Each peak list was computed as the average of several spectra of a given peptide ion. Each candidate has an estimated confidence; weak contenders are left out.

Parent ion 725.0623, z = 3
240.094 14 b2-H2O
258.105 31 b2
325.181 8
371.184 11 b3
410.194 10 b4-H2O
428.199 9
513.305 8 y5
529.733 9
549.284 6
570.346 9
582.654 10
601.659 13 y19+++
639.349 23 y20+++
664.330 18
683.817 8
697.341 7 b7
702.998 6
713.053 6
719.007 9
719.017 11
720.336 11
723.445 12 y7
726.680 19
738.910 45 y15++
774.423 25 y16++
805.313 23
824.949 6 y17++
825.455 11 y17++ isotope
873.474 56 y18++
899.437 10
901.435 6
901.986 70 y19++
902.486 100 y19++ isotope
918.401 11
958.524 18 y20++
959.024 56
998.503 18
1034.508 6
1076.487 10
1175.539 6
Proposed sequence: EQIGPTAGGADRPSLPLPLGAR
Est. probability: 90%
Lower-ranked matches: none
Modified residues: none
Elemental formula: C94H157N29O30
Calculated monoisotopic mass: 2172.1651 Da
Share of listed intensity explained: 62%
Residues whose order the peaks leave open: E1-Q2, G8-L15, P16-L17, P18-R22

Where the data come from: The analysed material came from Zea mays. Fragmented by CID.